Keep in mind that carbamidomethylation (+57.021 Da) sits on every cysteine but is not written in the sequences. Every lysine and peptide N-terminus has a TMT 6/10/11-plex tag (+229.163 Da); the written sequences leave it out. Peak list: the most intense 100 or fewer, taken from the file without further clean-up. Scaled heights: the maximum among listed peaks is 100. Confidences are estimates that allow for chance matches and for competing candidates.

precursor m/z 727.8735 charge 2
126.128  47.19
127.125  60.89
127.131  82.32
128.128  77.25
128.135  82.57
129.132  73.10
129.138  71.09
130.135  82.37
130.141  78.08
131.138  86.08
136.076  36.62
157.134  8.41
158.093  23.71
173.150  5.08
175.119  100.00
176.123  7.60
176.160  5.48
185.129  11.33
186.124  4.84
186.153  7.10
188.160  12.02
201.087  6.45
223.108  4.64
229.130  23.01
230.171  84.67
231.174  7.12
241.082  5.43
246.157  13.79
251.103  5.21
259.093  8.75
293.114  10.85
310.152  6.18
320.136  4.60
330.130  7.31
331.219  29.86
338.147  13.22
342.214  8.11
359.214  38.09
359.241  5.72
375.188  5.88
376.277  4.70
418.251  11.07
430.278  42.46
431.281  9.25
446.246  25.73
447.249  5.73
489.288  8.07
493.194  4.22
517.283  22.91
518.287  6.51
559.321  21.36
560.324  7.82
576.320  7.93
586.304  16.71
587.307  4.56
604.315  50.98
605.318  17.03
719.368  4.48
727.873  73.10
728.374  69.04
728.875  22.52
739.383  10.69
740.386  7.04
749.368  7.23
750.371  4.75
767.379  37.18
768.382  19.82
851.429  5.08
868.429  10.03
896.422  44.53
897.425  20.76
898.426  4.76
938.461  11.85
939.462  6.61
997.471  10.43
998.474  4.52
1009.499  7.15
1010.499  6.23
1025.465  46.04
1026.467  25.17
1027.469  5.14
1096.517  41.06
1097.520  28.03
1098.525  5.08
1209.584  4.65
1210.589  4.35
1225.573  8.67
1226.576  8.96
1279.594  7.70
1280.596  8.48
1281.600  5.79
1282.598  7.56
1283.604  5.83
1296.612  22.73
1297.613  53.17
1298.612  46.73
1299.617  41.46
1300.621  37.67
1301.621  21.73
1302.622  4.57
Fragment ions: 175.119 is y1; 246.157 is y2; 359.241 is y3; 430.278 is y4; 559.321 is y5; 851.429 is y7; 938.461 is y8; 1009.499 is y9; 359.214 is b1; 446.246 is b2; 517.283 is b3; 604.315 is b4; 767.379 is b5; 896.422 is b6; 1025.465 is b7; 1209.584 is b9; 158.093 is y1-NH3; 229.130 is y2-NH3; 342.214 is y3-NH3; 586.304 is b4-H2O; 749.368 is b5-H2O; 331.219 is a1; 418.251 is a2; 489.288 is a3; 576.320 is a4; 739.383 is a5; 868.429 is a6; 997.471 is a7; 727.873 is p^2; 157.134 is int AL-CO; 185.129 is int AL; 201.087 is int EA; 223.108 is int SY-CO; 241.082 is int Q[Deamidated]E-H2O; 251.103 is int SY; 259.093 is int Q[Deamidated]E; 293.114 is int YQ[Deamidated]; 330.130 is int Q[Deamidated]EA; 493.194 is int YQ[Deamidated]EA; 136.076 is immonium Y; 230.171 is intact tag; 126.128 is reporter ion; 127.125 is reporter ion; 127.131 is reporter ion; 128.128 is reporter ion; 128.135 is reporter ion; 129.132 is reporter ion; 129.138 is reporter ion; 130.135 is reporter ion; 130.141 is reporter ion; 131.138 is reporter ion; 176.123 is y1 isotope; 231.174 is intact tag isotope; 431.281 is y4 isotope; 447.249 is b2 isotope; 518.287 is b3 isotope; 560.324 is y5 isotope; 587.307 is b4-H2O isotope; 605.318 is b4 isotope; 728.374 is p^2 isotope; 728.875 is p^2 2nd isotope; 740.386 is a5 isotope; 750.371 is b5-H2O isotope; 768.382 is b5 isotope; 897.425 is b6 isotope; 898.426 is b6 2nd isotope; 939.462 is y8 isotope; 998.474 is a7 isotope; 1010.499 is y9 isotope; 1026.467 is b7 isotope; 1027.469 is b7 2nd isotope; 1210.589 is b9 isotope
Proposed peptide: ESASYQ[Deamidated]EALAR
Confidence: 99%
Theoretical neutral mass: 1453.7252 Da; Error: +5.0 ppm; Explained intensity: 82%; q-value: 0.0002; Measured neutral mass: 1453.732 Da; Order taken from the database: none

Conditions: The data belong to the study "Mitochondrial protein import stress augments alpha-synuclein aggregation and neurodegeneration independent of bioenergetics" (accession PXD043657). The biological material was derived from Mus musculus. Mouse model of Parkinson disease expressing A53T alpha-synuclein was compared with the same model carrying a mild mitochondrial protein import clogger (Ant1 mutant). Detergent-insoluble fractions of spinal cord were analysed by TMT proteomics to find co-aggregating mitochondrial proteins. The sample: material: spinal cord, Triton X-100 insoluble fraction; extract: 0.5% Triton X-100 insoluble fraction. Proteins were cut into peptides with trypsin. The mass spectrometer was Orbitrap Fusion Lumos.